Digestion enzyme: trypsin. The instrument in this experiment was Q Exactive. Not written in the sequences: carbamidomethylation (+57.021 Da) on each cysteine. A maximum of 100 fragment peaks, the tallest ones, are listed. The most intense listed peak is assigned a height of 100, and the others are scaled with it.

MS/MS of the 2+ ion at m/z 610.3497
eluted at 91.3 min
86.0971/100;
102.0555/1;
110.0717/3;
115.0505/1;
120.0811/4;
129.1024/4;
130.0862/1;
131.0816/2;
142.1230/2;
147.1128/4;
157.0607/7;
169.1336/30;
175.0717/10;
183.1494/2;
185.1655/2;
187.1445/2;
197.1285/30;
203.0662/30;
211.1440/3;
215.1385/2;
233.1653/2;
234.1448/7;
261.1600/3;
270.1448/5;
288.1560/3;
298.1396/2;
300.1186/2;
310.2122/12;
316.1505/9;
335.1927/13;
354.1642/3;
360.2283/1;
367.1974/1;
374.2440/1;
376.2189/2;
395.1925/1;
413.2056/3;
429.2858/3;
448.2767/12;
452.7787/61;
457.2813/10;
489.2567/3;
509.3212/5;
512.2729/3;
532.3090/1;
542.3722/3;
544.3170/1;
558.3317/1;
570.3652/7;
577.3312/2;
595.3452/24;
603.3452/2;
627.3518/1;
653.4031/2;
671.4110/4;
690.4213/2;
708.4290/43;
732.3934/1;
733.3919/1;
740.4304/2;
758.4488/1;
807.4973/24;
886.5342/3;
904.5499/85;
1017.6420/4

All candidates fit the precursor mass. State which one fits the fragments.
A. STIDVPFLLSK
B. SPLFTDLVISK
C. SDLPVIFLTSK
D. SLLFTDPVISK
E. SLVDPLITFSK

Answer: C (SDLPVIFLTSK).

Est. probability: 99%
Matched peaks: 86.0971 -> Imm-L/I | 120.0811 -> Imm-F | 129.1024 -> y1-H2O | 130.0862 -> y1-NH3 | 147.1128 -> y1 | 169.1336 -> PV-CO internal | 175.0717 -> a2 | 183.1494 -> LP-CO internal | 197.1285 -> PV internal | 203.0662 -> b2 | 211.1440 -> LP internal | 233.1653 -> IF-CO internal | 234.1448 -> y2 | 261.1600 -> IF internal | 288.1560 -> a3 | 298.1396 -> b3-H2O | 310.2122 -> LPV internal | 316.1505 -> b3 | 335.1927 -> y3 | 360.2283 -> VIF internal | 374.2440 -> IFL internal | 395.1925 -> b4-H2O | 413.2056 -> b4 | 448.2767 -> y4 | 452.7787 -> y8++ | 457.2813 -> PVIF internal | 509.3212 -> y9++ | 512.2729 -> b5 | 570.3652 -> PVIFL internal | 577.3312 -> y5-H2O | 595.3452 -> y5 | 671.4110 -> PVIFLT internal | 690.4213 -> y6-H2O | 708.4290 -> y6 | 807.4973 -> y7 | 886.5342 -> y8-H2O | 904.5499 -> y8 | 1017.6420 -> y9
Likely interfering peptide: LTPLHVATFIEAGVTGAK/3 at m/z 609.01, with 215.1385 -> b2 | 376.2189 -> y4 | 532.3090 -> y6 | 603.3452 -> y7 | 732.3934 -> y8